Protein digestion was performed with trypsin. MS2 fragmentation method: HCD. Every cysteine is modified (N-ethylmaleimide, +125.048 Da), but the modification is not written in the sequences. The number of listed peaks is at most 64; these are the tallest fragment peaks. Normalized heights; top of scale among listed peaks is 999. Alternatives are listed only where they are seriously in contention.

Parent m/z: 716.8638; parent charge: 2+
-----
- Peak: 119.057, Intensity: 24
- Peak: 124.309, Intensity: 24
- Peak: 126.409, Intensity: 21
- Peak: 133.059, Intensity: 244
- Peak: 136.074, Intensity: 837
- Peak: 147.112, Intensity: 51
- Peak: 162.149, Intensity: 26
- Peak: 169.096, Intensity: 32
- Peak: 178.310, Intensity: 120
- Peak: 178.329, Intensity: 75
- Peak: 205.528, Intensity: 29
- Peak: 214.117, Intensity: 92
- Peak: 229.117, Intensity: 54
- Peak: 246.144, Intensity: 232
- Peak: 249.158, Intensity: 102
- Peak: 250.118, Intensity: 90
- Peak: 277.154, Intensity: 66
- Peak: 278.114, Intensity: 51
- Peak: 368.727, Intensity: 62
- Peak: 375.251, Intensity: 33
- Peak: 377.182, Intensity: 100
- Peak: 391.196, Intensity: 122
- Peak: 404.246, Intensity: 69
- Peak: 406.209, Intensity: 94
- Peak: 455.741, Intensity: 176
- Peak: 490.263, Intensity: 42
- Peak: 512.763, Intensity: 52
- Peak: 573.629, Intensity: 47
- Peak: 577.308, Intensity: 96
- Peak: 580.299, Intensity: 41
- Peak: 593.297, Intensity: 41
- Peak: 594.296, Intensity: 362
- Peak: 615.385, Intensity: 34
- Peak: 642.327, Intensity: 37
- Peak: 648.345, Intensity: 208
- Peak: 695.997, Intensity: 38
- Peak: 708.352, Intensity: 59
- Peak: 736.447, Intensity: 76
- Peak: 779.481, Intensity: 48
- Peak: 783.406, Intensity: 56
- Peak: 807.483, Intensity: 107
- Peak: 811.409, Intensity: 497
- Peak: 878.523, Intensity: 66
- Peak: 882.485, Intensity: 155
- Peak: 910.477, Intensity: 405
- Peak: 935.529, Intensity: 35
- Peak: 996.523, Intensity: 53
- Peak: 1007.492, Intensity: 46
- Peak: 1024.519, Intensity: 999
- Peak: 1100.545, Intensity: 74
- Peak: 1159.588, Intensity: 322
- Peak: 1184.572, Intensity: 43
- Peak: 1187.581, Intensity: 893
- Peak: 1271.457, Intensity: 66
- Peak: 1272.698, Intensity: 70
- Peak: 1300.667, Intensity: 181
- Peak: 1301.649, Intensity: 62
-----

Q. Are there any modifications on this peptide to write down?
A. No modifications to list.

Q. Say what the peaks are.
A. y1 133.059, immonium Y 136.074, int(VN) 214.117, y2-NH3 229.117, y2 246.144, int(YL-CO) 249.158, int(NY-CO) 250.118, int(YL) 277.154, int(NY) 278.114, int(YVN) 377.182, y3-H2O 391.196, b7++ 406.209, b8++ 455.741, int(VNYL) 490.263, b9++ 512.763, b5 577.308, b10++ 594.296, b11-NH3++ 642.327, b6 648.345, precursor-NH3++ 708.352, b7 811.409, a8 882.485, b8 910.477, a9 996.523, b9-NH3 1007.492, b9 1024.519, a10 1159.588, b10 1187.581, b11 1300.667

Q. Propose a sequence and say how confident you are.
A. RSLGYAYVNYLN, confident, 99%

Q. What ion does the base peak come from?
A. At m/z 1024.519: b9, corresponding to the first 9 residues (RSLGYAYVN), charge 1+.